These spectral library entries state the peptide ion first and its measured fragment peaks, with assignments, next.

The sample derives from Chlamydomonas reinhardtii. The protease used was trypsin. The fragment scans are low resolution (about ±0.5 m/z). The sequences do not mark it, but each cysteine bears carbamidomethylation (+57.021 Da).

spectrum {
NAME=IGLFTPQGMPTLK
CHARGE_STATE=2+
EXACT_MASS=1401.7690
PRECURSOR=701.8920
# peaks
401.24 (0.084)
436.42 (0.080) [y8++]
458.35 (0.280) [y4]
486.55 (0.077) [y9++]
504.32 (0.104) [a5]
514.35 (0.249) [b5-H2O]
532.36 (0.136) [b5]
537.54 (0.082)
561.40 (0.160)
573.05 (0.227)
618.41 (0.356)
619.43 (0.136)
629.60 (0.447) [b6]
630.49 (0.121) [b6 M+1]
646.41 (0.085) [y6]
648.33 (0.251)
649.30 (0.154)
670.93 (0.085)
678.89 (0.290)
679.63 (0.363)
683.30 (0.118)
684.22 (0.162)
693.11 (0.485) [prec-H2O++]
743.15 (0.326)
744.05 (0.121)
746.48 (0.217)
747.47 (0.096)
771.65 (0.246)
772.60 (0.097)
845.55 (0.157)
856.79 (0.143)
857.65 (0.087)
871.53 (1.000) [y8]
872.54 (0.384) [y8 M+1]
914.24 (0.113)
927.56 (0.117) [b9-H2O]
945.56 (0.159) [b9]
972.56 (0.369) [y9]
973.54 (0.153) [y9 M+1]
1119.66 (0.165) [y10]
}
Confidence: 0.99

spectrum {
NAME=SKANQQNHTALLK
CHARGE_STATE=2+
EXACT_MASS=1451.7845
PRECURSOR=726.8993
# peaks
249.14 (0.054)
266.98 (0.059)
268.98 (0.081) [b3-H2O]
459.10 (0.091)
460.89 (0.134)
541.35 (0.080)
553.30 (0.109)
572.82 (0.061)
583.41 (0.187)
592.96 (0.193)
593.86 (0.085)
597.46 (0.355) [b11++]
619.63 (0.322) [y11++]
623.06 (0.052)
631.48 (0.111)
637.34 (0.067)
639.98 (0.053)
644.93 (0.182) [b12-H2O++]
645.90 (0.057)
653.97 (1.000) [b12++]
663.28 (0.077)
682.77 (0.068)
692.14 (0.079)
702.90 (0.072)
707.82 (0.140)
708.94 (0.258)
712.44 (0.050)
718.21 (0.373) [prec-H2O++]
718.95 (0.130)
743.54 (0.461)
827.21 (0.061)
857.44 (0.054)
858.46 (0.065)
875.38 (0.050)
908.44 (0.069) [b8]
1062.56 (0.050) [b10-H2O]
1149.67 (0.073) [y10-NH3]
1167.64 (0.113)
1194.83 (0.101)
1306.69 (0.066) [b12]
}
Confidence: 0.99